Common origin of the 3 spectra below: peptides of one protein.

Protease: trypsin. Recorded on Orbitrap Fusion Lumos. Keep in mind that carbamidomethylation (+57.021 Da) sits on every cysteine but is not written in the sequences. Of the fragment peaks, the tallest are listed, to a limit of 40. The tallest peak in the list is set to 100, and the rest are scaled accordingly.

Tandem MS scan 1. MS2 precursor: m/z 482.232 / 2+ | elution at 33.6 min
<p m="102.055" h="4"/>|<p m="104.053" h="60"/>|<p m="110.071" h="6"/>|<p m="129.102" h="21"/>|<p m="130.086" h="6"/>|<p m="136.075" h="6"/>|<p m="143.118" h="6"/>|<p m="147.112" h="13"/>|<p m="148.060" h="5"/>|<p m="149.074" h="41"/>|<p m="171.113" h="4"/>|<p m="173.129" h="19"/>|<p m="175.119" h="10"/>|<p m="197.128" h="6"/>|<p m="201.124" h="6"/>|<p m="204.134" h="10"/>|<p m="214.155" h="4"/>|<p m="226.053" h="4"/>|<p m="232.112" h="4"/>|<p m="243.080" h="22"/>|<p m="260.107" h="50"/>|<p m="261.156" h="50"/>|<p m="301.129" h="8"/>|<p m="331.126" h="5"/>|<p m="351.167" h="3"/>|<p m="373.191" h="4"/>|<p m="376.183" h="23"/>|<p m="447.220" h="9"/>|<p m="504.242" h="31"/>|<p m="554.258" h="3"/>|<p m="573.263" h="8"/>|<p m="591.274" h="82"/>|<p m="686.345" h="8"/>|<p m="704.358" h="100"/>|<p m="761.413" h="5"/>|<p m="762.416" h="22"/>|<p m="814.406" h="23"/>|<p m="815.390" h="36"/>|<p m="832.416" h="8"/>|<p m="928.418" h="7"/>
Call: MQLSGADGGK - firm, 99%
Identified fragments:
147.112 → y1
204.134 → y2
261.156 → y3
376.183 → y4
447.220 → y5
504.242 → y6
591.274 → y7
704.358 → y8
832.416 → y9
260.107 → b2
373.191 → b3
129.102 → y1-H2O
130.086 → y1-NH3
573.263 → y7-H2O
686.345 → y8-H2O
814.406 → y9-H2O
815.390 → y9-NH3
243.080 → b2-NH3
232.112 → a2
173.129 → internal-LS-CO
201.124 → internal-LS
331.126 → internal-SGAD
104.053 → imm M

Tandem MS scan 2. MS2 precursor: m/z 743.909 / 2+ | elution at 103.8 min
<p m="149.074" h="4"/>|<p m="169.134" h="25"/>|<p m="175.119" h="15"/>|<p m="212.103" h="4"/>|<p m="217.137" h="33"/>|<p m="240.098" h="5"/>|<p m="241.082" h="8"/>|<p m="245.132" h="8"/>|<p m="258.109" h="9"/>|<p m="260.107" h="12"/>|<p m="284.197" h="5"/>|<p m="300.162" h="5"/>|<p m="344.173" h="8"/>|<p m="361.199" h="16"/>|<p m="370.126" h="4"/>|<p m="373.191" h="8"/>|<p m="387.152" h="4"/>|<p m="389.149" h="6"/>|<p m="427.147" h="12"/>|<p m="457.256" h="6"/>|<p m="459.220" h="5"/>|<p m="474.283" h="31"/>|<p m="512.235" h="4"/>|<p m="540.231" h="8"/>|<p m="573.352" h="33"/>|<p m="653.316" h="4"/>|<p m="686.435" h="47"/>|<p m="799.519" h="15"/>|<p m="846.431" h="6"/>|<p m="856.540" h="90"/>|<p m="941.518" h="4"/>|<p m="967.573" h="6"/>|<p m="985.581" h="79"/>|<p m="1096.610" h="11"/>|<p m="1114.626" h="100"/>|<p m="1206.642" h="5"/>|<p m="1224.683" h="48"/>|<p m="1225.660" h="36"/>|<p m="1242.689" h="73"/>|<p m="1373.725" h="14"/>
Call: IMQEEGLLVLWR - firm, 99%
Identified fragments:
175.119 → y1
361.199 → y2
474.283 → y3
573.352 → y4
686.435 → y5
799.519 → y6
856.540 → y7
985.581 → y8
1114.626 → y9
1242.689 → y10
1373.725 → y11
245.132 → b2
373.191 → b3
344.173 → y2-NH3
457.256 → y3-NH3
967.573 → y8-H2O
1096.610 → y9-H2O
1224.683 → y10-H2O
1225.660 → y10-NH3
217.137 → a2
240.098 → internal-QE-H2O
258.109 → internal-QE
260.107 → internal-MQ
284.197 → internal-GLL
387.152 → internal-QEE
389.149 → internal-MQE

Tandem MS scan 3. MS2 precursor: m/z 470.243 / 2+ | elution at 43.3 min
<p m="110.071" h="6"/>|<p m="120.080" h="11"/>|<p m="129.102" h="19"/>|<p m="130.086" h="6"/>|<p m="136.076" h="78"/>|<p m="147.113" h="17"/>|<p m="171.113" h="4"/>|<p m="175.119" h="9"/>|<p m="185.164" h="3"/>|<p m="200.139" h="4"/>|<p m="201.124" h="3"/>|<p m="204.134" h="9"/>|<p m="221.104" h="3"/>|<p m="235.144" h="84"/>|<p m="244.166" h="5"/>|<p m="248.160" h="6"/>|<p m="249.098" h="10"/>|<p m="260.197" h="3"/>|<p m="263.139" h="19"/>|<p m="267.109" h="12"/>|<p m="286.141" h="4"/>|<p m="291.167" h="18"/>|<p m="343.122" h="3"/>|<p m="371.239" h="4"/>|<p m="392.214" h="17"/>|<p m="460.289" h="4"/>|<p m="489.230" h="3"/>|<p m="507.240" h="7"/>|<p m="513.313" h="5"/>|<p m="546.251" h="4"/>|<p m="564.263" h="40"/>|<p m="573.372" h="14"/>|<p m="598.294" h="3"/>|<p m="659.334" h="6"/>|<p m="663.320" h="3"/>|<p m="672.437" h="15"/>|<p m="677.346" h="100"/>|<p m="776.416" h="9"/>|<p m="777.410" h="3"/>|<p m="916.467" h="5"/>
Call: YVLGDTSGK - firm, 99%
Identified fragments:
147.113 → y1
204.134 → y2
291.167 → y3
392.214 → y4
507.240 → y5
564.263 → y6
677.346 → y7
776.416 → y8
263.139 → b2
129.102 → y1-H2O
130.086 → y1-NH3
489.230 → y5-H2O
546.251 → y6-H2O
659.334 → y7-H2O
235.144 → a2
171.113 → internal-LG
286.141 → internal-LGD
136.076 → imm Y

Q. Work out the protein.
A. Mitochondrial 2-oxoglutarate/malate carrier protein (g.40966, A0A1B6FLT0, Cuerna arida).

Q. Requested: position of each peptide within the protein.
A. MQLSGADGGK (38-47), IMQEEGLLVLWR (160-171), YVLGDTSGK (299-307).

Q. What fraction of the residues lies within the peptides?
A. 31 of 311 residues (10%).